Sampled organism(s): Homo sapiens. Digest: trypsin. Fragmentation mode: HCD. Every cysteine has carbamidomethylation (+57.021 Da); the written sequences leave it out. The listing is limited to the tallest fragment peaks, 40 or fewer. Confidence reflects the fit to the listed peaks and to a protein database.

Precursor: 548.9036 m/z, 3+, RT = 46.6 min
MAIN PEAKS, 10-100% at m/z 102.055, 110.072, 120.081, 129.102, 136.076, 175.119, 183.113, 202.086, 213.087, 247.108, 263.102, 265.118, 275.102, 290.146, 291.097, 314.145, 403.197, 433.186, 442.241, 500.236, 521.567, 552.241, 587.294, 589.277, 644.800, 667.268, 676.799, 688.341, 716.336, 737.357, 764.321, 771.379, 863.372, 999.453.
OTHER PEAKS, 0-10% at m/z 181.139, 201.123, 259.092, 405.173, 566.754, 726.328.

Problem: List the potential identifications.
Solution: EYGVREM(+15.99)PDFDDR
Estimated confidence: almost certain, 99%

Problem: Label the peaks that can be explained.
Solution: 175.119: y1; 290.146: y2; 405.173: y3; 552.241: y4; 667.268: y5; 764.321: y6; 676.799: y11^2+; 644.800: y11-64^2+; 275.102: b2-18; 587.294: b5-18; 716.336: b6-18; 863.372: b7-18; 102.055: a1; 265.118: a2; 213.087: PD internal; 263.102: DF internal; 433.186: REM(+15.99) internal; 442.241: GVRE internal; 120.081: imm(F); 136.076: imm(Y)

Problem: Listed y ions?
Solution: y1, y2, y3, y4, y5, y6 and y11.